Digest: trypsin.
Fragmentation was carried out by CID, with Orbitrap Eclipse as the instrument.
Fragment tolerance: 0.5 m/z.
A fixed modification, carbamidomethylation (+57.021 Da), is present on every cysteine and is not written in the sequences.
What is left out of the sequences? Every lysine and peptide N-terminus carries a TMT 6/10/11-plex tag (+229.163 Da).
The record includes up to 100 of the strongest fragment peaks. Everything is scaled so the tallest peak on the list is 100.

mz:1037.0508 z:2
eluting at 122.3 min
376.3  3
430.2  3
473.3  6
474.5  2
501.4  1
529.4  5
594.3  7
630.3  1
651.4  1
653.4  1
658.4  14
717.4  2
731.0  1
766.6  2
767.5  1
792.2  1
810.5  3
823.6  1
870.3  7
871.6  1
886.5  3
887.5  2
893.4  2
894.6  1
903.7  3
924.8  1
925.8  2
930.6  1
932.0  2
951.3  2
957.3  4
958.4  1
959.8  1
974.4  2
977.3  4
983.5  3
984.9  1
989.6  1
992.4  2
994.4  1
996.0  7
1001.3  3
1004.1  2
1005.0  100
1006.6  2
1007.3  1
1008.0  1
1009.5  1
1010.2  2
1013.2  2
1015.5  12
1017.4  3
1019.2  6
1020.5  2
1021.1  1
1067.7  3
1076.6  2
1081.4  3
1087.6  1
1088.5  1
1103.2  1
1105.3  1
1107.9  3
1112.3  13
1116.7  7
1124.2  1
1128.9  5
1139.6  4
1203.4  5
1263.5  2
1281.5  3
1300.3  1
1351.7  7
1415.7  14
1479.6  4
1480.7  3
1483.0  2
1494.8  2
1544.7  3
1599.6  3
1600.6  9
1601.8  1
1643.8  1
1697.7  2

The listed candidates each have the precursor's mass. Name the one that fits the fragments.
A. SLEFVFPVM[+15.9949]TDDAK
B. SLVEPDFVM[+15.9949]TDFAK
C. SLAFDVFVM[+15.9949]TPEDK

Answer B: SLVEPDFVM[+15.9949]TDFAK.

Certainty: 99%
Marked peaks:
y10	1415.7
b4	658.4
b8	1116.7
b6	870.3
y3	594.3
b3	529.4
y8	1203.4
y6	957.3
b11	1479.6
y5	810.5
b7	1017.4
y1	376.3
y11	1544.7
b11 iso1	1480.7
y6 iso1	958.4